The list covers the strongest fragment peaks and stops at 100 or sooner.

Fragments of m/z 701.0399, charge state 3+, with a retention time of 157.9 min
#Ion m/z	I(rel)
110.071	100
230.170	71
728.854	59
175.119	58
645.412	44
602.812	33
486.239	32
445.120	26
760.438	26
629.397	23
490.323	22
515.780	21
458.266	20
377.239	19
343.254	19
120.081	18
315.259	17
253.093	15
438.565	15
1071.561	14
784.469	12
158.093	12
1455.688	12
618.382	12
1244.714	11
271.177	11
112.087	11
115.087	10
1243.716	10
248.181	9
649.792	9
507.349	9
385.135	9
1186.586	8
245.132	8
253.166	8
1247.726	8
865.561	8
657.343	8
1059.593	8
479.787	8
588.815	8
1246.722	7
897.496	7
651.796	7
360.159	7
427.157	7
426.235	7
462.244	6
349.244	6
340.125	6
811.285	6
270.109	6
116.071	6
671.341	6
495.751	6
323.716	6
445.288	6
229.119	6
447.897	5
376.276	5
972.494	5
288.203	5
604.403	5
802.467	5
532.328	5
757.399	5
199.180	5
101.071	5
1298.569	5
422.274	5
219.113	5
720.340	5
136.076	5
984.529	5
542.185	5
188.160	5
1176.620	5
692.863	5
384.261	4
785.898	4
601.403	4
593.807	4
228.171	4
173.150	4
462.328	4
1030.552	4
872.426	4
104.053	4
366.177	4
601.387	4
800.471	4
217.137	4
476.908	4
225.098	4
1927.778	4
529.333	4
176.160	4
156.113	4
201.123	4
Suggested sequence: [+229.1629]-FLRPGDDSSHDLMLLR
Certainty: firm, 99%
Competing matches: nothing close
Formula: C89[13C]4H150N25[15N]O27S
Calculated monoisotopic mass: 2100.0989 Da
Error: -0.5 ppm
Explained intensity: 63%
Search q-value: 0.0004
Organism: Homo sapiens
Neutral mass: 2100.098 Da
Fragment assignments: y1 (175.119) | y2 (288.203) | y4 (532.328) | y5 (645.412) | y6 (760.438) | y7 (897.496) | y8 (984.529) | y9 (1071.561) | y10 (1186.586) | y13 (1455.688) | b1 (377.239) | b2 (490.323) | b3++ (323.716) | b6++ (458.266) | b7 (1030.552) | b7++ (515.780) | b9++ (602.812) | b10++ (671.341) | b11++ (728.854) | y1-NH3 (158.093) | y2-NH3 (271.177) | y3-NH3 (384.261) | b3-NH3 (629.397) | b11-NH3++ (720.340) | a1 (349.244) | a2 (462.328) | int(DL-CO) (201.123) | int(LM-CO) (217.137) | int(SH) (225.098) | int(DL) (229.119) | int(LM) (245.132) | int(HD) (253.093) | int(PGD) (270.109) | int(SHD) (340.125) | int(DLM) (360.159) | int(HDL) (366.177) | int(PGDD) (385.135) | int(DSSH) (427.157) | imm. M (104.053) | imm. H (110.071) | imm. R-NH3 (112.087) | imm. F (120.081) | tag ion (230.170)

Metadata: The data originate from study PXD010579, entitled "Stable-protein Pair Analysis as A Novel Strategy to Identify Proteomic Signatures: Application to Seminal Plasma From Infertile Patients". Taxonomy: Homo sapiens. The sample: material: seminal plasma. Proteins were proteolysed with trypsin. The measurements used LTQ Orbitrap Velos as the mass spectrometer and HCD for fragmentation.